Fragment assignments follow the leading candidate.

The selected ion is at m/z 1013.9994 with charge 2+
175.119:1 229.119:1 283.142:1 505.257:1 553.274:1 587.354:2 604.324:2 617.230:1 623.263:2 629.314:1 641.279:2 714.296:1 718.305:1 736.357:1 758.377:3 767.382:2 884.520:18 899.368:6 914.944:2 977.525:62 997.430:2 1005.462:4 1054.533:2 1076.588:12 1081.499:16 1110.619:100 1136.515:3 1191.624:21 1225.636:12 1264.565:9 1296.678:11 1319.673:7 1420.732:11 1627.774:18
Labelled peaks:
175.119 → y1
587.354 → y5
884.520 → y8
1110.619 → y10
1225.636 → y11
1296.678 → y12
1627.774 → y15
604.324 → y11-H2O^2
283.142 → b3-H2O
553.274 → b6-H2O
714.296 → b7-NH3
899.368 → b9-H2O
229.119 → int(VE)
Best hit: QATVGNC(cam)ADPEPSIVELAR (confidence 90%)
Molecular formula: C84H139N25O31S | Theoretical neutral mass: 2025.9790 Da | Share of listed intensity explained: 51% | Backbone bonds with an ion: 7 of 18 | Source protein: Acyl-CoA-binding protein, putative (BN1205_062600, B9Q6Q9) | Protein positions: 98-116 | Organism: Toxoplasma gondii

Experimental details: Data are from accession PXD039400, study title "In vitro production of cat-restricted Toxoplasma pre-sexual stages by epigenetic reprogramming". The study's record names Homo sapiens and Toxoplasma gondii RH. Recorded for this sample: strain: RH AP2XII-1 mAID / AP2XI-2 mAID; material: infected human foreskin fibroblast cells; genotype: AP2XII-1 and AP2XI-2 conditional double knockdown (auxin-inducible degron); treatment: indole-3-acetic acid (AP2 depletion); time: 48 h; medium: DMEM with 10% fetal bovine serum. The peptides come from proteins digested with trypsin. These spectra were measured on Q Exactive HF.